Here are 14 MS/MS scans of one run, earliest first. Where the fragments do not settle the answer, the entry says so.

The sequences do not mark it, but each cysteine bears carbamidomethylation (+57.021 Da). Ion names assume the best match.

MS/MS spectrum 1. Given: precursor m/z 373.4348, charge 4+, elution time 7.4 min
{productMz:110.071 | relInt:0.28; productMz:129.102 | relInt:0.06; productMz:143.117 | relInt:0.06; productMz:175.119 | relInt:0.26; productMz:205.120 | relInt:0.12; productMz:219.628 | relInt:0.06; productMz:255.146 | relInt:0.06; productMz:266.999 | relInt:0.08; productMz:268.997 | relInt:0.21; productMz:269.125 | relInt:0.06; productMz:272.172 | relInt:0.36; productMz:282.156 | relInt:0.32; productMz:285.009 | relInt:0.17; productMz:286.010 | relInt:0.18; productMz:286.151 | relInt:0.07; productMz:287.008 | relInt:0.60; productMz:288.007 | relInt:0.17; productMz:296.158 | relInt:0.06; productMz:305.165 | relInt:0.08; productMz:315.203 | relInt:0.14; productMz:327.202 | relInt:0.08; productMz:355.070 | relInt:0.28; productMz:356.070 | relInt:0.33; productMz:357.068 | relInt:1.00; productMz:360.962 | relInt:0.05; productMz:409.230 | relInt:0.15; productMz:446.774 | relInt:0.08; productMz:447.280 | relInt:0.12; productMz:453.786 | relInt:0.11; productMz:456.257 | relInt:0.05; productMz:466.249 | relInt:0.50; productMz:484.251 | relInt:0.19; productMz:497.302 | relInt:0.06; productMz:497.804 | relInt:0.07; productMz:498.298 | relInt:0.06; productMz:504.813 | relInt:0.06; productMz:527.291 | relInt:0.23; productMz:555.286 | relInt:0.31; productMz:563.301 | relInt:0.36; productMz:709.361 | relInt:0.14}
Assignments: y1 175.119, y2 272.172, y3 409.230, y3(2+) 205.120, y4 466.249, y5 563.301, y5(2+) 282.156, y8(3+) 296.158, y2-NH3 255.146, a2 143.117, imm H 110.071
Proposed sequence: GLEAM[+15.9949]SHSVPGHPR
Confidence in the match: probable

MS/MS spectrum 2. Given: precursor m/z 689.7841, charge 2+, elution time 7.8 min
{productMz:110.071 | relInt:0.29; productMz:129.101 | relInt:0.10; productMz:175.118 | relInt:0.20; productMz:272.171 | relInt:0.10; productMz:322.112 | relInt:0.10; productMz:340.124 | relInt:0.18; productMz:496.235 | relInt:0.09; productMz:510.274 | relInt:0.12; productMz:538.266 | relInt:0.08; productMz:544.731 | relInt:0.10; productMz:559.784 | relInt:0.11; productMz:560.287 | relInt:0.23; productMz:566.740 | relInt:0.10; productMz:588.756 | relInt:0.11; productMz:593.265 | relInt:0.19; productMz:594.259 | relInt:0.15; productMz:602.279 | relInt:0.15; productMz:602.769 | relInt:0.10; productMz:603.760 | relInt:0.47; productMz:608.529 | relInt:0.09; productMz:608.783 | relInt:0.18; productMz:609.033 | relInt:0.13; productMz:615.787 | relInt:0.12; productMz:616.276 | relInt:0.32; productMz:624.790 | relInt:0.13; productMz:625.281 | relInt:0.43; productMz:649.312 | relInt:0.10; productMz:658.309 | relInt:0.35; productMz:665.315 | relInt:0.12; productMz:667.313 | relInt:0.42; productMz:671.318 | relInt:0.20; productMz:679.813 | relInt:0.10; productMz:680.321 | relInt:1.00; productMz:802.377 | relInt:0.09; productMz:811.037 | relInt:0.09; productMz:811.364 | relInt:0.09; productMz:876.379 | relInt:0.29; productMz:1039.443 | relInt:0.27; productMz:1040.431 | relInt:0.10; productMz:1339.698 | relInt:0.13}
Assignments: y1 175.118, y8 876.379, y9 1039.443, y10(2+) 588.756, b3 340.124, b3-H2O 322.112, imm H 110.071
Proposed sequence: DSHYGQSEGQDR
Confidence in the match: probable

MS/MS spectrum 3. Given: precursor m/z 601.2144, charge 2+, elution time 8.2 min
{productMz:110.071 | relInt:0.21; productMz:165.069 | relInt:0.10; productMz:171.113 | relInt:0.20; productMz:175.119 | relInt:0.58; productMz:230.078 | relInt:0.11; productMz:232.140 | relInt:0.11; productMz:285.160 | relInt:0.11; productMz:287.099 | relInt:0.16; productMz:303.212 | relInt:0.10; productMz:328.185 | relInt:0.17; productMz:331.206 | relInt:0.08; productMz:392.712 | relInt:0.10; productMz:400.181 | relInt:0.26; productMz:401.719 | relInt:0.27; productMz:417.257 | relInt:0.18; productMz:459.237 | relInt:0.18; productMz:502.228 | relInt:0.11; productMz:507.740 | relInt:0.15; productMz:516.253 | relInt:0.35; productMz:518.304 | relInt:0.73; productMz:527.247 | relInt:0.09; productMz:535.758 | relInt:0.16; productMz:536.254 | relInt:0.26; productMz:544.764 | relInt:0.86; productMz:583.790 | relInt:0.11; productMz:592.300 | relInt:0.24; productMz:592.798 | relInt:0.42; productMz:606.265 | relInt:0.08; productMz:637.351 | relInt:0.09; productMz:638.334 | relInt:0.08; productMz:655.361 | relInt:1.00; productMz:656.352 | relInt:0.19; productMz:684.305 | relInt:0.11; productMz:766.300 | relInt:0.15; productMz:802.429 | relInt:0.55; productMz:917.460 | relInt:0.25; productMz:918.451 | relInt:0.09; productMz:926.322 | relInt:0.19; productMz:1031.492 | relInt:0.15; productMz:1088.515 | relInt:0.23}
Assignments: y1 175.119, y2 232.140, y3 331.206, y5 606.265, y6 766.300, y7 926.322
Proposed sequence: M[+15.9949]QCCCDVGR
Confidence in the match: probable

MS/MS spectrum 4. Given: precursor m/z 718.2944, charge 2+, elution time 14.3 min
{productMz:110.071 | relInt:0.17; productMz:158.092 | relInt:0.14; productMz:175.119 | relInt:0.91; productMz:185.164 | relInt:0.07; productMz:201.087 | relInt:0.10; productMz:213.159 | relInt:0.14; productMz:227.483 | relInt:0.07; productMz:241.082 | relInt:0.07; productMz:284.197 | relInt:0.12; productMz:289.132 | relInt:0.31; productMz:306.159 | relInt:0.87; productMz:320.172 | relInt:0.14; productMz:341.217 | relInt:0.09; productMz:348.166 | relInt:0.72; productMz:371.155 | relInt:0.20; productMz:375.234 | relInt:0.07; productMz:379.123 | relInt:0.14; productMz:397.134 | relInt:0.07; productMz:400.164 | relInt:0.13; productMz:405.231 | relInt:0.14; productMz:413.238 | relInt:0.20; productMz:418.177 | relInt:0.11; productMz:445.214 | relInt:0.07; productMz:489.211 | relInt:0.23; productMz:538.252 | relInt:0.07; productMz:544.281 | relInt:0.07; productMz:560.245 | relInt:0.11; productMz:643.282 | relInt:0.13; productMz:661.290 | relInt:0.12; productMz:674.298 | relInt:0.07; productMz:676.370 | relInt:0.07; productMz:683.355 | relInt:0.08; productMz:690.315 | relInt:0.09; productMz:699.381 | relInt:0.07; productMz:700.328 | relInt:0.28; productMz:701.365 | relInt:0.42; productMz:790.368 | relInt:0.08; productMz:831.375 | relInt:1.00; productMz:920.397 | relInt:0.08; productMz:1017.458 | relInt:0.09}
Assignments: y1 175.119, y7 831.375, y1-NH3 158.092, b2-H2O 241.082
Proposed sequence: EECSVPVCGQDR
Confidence in the match: uncertain

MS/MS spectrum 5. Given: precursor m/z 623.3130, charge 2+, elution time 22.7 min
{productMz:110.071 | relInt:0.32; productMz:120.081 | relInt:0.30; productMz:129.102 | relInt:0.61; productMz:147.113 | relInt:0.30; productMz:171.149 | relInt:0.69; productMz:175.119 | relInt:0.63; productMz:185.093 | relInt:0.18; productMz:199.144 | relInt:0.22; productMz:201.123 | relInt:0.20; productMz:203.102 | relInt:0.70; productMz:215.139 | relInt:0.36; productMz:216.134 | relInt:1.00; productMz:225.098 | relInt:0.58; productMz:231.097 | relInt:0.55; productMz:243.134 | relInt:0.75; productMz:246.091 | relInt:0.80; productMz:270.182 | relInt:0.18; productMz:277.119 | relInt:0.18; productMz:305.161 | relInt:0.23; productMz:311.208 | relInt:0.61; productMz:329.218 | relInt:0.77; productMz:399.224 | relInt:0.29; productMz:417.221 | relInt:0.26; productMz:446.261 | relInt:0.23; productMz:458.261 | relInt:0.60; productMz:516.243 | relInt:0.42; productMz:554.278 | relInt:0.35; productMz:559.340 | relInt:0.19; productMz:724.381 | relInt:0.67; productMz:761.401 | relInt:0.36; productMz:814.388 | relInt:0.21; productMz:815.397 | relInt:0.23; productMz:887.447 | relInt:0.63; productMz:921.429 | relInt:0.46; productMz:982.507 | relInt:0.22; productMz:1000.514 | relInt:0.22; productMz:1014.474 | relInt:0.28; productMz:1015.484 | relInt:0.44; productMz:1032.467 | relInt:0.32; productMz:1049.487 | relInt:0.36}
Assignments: y1 175.119, y4 417.221, y5 554.278, y7 724.381, y8 887.447, b2 246.091, imm H 110.071
Proposed sequence: MNLYGLHGGQR
Confidence in the match: secure

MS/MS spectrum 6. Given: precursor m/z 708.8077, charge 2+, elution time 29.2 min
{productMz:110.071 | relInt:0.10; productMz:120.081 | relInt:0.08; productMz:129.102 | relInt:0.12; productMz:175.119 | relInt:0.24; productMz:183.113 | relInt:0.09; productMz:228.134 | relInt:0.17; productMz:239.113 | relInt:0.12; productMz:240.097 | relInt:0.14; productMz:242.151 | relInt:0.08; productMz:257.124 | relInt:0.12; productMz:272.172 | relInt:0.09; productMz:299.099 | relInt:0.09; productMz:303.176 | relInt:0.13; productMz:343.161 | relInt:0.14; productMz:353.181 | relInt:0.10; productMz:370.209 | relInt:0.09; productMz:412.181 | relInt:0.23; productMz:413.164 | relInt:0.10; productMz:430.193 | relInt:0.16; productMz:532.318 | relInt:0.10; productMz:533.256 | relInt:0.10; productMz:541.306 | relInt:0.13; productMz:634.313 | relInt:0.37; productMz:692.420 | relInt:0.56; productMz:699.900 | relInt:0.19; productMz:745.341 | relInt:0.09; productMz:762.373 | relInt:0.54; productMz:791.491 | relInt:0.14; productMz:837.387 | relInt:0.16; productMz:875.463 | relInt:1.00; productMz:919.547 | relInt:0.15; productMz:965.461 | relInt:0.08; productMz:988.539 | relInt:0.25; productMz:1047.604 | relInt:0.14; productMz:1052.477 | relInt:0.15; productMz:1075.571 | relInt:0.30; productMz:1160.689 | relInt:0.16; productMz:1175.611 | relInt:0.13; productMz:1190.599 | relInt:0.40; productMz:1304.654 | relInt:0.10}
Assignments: y1 175.119, y2 272.172, y6 837.387, y7 965.461, y8 1052.477, imm F 120.081
Proposed sequence: FGCSQYECLPR
Confidence in the match: probable
Likely also present: LNDSILQTTEQR, 2+, precursor 709.37. Ions: b2 228.134, y2 303.176, b3 343.161, b4 430.193, y5 634.313, y6 762.373, y7 875.463, y8 988.539, y9 1075.571, y10 1190.599

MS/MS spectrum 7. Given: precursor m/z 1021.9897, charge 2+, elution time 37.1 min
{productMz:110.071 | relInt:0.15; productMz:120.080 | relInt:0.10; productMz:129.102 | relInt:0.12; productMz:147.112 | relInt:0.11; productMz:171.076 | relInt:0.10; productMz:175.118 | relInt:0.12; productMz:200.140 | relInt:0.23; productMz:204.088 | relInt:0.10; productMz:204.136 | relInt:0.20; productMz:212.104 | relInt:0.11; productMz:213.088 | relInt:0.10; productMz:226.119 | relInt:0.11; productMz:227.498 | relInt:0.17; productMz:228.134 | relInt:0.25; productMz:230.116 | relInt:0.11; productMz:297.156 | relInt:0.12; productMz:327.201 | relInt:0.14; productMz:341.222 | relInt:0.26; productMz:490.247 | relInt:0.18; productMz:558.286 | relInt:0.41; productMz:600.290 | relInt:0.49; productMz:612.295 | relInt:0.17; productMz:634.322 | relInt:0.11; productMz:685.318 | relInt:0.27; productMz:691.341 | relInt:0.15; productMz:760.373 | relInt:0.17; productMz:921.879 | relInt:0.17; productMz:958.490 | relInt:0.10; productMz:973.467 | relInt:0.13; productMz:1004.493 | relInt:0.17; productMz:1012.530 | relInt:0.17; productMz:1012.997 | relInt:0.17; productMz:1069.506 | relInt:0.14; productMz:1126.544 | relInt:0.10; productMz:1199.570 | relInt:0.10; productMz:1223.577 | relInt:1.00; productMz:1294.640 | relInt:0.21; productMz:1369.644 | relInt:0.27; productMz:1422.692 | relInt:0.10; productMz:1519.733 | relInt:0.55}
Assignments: y1 175.118, y4 490.247, y11 1069.506, y12 1126.544, y13 1223.577, y13(2+) 612.295, y14 1294.640, y16 1422.692, y17 1519.733, y17(2+) 760.373, prec-H2O(2+) 1012.997, int(GPG) 212.104, int(PGA) 226.119, int(PGAA) 297.156, imm F 120.080
Proposed sequence: FFQTPGAAPGPGPAAADMPSR
Confidence in the match: probable

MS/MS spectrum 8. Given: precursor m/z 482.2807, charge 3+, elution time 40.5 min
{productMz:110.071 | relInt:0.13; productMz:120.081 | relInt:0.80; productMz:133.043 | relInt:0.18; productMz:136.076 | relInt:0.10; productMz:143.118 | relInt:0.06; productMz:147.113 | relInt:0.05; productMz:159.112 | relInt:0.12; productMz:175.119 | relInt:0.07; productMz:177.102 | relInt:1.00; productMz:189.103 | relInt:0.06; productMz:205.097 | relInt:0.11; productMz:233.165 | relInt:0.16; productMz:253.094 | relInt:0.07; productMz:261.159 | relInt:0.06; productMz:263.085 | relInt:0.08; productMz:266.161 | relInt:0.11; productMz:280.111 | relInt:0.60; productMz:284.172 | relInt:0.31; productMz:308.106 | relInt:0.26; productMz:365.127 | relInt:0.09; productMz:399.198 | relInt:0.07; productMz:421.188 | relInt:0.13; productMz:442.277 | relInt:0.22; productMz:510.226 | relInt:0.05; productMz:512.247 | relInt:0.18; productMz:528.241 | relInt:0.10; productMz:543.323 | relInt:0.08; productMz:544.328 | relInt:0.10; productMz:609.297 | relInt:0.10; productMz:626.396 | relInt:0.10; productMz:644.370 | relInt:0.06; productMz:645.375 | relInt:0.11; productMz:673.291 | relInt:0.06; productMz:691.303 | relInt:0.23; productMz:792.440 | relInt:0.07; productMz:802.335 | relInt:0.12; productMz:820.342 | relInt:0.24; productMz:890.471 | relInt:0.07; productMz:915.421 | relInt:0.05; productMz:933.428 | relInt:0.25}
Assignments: y1 175.119, y4 442.277, y6 626.396, b4 512.247, b5 609.297, b8 890.471
Proposed sequence: REPEPPLAIPGLR
Confidence in the match: probable

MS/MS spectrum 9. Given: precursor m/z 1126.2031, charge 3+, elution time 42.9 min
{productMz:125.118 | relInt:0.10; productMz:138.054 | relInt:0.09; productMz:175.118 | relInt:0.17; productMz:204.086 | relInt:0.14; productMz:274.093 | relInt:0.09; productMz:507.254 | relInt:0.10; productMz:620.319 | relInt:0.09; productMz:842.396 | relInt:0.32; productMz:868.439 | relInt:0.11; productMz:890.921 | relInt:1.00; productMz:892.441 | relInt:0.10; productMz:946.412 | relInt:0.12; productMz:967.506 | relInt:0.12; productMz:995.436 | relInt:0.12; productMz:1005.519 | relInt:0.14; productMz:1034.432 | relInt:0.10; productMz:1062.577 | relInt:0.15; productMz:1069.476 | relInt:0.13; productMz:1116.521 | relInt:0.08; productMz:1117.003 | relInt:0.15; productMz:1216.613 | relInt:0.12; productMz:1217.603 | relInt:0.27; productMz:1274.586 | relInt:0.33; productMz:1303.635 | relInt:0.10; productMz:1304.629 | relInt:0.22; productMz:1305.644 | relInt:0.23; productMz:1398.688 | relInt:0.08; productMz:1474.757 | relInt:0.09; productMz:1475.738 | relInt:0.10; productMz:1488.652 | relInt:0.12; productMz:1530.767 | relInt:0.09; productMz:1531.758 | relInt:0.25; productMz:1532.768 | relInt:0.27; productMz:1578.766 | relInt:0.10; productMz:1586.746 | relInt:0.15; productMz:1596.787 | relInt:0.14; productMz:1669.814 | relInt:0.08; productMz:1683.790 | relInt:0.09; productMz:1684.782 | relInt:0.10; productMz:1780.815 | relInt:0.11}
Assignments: y1 175.118, y11 1274.586, y14 1586.746, y15 1683.790, y15(2+) 842.396, y16 1780.815, y16(2+) 890.921, y24(2+) 1304.629, b9 868.439, b10 967.506, b14 1398.688, b16 1596.787, b16-H2O 1578.766, int(PPPSQ) 507.254, y15 M+1 1684.782
Proposed sequence: APPSSIESVVQSDTPTPPPSQPLNETAEEESR
Confidence in the match: probable

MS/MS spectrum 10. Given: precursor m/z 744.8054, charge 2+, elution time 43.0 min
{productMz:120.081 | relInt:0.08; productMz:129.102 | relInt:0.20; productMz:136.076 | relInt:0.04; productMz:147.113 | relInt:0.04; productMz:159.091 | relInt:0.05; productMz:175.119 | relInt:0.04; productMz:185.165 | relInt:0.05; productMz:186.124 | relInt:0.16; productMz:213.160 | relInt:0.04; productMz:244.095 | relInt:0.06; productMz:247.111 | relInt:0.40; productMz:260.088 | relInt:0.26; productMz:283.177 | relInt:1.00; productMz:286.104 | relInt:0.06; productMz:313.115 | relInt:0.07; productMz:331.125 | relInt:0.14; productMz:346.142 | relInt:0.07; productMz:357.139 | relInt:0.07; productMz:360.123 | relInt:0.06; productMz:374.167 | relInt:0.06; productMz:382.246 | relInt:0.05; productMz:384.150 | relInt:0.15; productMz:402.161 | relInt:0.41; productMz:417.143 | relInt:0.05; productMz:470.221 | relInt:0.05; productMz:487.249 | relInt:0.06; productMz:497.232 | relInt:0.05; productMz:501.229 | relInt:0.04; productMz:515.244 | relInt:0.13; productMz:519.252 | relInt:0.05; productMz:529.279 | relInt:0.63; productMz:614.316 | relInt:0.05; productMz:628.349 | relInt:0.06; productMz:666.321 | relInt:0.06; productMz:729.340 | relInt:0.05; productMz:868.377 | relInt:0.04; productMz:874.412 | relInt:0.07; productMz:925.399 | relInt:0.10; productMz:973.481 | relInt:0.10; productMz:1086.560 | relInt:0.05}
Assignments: y1 147.113, y7 519.252, y8 666.321, y10 868.377, y11 925.399, b3 360.123, b4 417.143, y1-H2O 129.102, y2-H2O 186.124, imm F 120.081
Proposed sequence: [+42.0106]-MEGGFGSDFGGSGGGK
Confidence in the match: probable

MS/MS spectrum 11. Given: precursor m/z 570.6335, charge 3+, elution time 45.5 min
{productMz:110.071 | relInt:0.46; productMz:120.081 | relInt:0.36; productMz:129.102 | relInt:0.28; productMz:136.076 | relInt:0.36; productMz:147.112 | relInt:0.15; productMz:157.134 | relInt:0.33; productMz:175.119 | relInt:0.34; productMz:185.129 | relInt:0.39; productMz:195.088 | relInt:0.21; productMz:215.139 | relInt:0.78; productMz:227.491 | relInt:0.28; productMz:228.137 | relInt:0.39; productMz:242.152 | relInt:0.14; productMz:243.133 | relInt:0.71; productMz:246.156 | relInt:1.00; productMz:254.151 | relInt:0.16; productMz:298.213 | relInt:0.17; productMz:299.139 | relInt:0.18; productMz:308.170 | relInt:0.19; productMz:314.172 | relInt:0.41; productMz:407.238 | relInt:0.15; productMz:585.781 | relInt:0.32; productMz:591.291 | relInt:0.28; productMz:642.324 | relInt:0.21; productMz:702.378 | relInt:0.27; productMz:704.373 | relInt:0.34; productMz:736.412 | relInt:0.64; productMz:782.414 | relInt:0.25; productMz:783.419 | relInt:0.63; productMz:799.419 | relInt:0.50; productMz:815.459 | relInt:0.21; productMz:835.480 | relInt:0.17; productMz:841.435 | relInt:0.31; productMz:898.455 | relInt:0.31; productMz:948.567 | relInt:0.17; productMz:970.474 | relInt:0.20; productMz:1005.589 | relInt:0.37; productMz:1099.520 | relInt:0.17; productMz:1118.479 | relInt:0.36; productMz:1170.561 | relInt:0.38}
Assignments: y1 175.119, y2 246.156, y5 591.291, y6 704.373, y7 841.435, y8 970.474, y9 1099.520, y10 1170.561, y10(2+) 585.781, y11(2+) 642.324, b2 243.133, b3 314.172, a2 215.139, int(AL-CO) 157.134, int(AL) 185.129, int(ALI) 298.213, imm H 110.071
Proposed sequence: LEALIAEEHLMVDAR
Confidence in the match: secure

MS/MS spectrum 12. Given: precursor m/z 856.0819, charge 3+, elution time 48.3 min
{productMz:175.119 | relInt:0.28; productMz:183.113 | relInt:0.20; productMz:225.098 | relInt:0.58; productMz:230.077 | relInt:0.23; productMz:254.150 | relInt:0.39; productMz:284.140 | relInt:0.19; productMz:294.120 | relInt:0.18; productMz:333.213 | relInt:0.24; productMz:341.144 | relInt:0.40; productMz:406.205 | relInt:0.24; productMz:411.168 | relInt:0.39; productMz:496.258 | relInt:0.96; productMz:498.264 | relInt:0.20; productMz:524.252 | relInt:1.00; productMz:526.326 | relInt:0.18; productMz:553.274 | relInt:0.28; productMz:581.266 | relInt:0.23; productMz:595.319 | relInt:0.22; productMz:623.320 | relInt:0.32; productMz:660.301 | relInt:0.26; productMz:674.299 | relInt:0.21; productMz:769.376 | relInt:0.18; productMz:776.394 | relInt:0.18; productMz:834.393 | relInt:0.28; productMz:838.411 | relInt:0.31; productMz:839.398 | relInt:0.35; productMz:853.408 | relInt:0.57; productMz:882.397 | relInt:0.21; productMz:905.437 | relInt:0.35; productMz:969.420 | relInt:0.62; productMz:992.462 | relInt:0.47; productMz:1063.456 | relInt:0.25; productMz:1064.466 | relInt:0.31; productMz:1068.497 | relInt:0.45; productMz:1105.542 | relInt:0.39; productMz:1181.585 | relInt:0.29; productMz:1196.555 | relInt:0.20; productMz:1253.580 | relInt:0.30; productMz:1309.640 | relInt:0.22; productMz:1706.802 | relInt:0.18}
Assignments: y1 175.119, y4 406.205, y5 553.274, y8 882.397, y9 969.420, y12 1196.555, y13 1253.580, b7-NH3 524.252, b8-NH3 581.266
Proposed sequence: NGVGGGVGGIVGGGSSTGGGLSDDVFGSSR
Confidence in the match: uncertain
Likely also present: VTAMQLYECQLIDK, 2+, precursor 856.43. Ions: y6 776.394, y7 905.437, y9 1181.585, y10 1309.640

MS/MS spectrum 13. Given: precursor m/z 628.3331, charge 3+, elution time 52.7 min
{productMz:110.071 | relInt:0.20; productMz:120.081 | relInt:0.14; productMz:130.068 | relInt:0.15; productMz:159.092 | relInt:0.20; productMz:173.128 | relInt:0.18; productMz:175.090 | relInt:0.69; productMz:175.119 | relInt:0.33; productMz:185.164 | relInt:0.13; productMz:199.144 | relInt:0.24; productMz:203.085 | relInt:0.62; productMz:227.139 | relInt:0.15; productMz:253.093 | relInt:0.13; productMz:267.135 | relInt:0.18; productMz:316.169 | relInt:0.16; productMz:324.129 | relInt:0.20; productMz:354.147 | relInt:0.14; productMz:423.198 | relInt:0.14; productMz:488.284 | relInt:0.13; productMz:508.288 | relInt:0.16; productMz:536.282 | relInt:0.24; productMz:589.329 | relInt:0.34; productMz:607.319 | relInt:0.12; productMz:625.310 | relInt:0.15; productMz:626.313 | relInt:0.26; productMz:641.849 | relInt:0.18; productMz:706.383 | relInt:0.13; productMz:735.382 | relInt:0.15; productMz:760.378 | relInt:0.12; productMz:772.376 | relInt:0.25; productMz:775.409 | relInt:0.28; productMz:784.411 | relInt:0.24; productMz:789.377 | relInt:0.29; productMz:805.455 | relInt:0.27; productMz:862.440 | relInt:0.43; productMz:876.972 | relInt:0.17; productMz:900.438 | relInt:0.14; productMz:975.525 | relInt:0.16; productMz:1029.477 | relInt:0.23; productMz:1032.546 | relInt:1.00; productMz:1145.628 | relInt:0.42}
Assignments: y1 175.119, y4 488.284, y5 589.329, y6 775.409, y7 862.440, y8 975.525, y9 1032.546, y10 1145.628, y11(2+) 641.849, y14(2+) 784.411, b2 203.085, b3 316.169, a2 175.090, int(DH) 253.093, int(ADH) 324.129, int(VADH) 423.198, imm H 110.071, imm W 159.092
Proposed sequence: MAIVADHLGLSWTELAR
Confidence in the match: secure

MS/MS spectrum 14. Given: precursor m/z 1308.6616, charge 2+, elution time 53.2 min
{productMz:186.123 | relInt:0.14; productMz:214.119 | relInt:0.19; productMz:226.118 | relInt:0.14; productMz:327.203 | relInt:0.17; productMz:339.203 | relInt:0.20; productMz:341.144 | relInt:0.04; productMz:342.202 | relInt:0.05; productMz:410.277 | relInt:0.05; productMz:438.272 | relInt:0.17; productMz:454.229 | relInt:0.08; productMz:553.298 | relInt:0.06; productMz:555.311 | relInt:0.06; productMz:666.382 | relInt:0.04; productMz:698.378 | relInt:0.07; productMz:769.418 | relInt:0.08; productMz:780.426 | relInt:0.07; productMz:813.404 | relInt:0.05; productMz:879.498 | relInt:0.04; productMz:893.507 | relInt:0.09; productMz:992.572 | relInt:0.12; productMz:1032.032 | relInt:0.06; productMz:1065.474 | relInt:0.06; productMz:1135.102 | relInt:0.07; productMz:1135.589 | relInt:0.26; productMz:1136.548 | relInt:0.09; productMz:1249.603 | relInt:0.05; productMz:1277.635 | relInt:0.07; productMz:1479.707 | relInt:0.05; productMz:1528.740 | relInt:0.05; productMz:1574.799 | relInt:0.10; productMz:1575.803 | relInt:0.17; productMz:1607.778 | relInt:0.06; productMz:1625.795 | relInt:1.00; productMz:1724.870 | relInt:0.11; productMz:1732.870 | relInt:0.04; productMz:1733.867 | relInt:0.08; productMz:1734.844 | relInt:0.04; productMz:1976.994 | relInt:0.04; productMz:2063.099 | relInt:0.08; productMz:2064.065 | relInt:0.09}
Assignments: y6 780.426, y11 1277.635, y14 1574.799, y16 1732.870, y22(2+) 1135.102, y14 M+1 1575.803, y16 M+1 1733.867
Proposed sequence: YPSPPVGSVSAPSLPAAEETLEYVR
Confidence in the match: uncertain

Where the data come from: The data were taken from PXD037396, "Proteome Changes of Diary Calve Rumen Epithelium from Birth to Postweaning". The biological source of the sample is Bos taurus. Sample details: strain: Holstein; material: rumen epithelium. Protein digestion was performed with trypsin. Fragmentation: HCD; instrument: Q Exactive HF.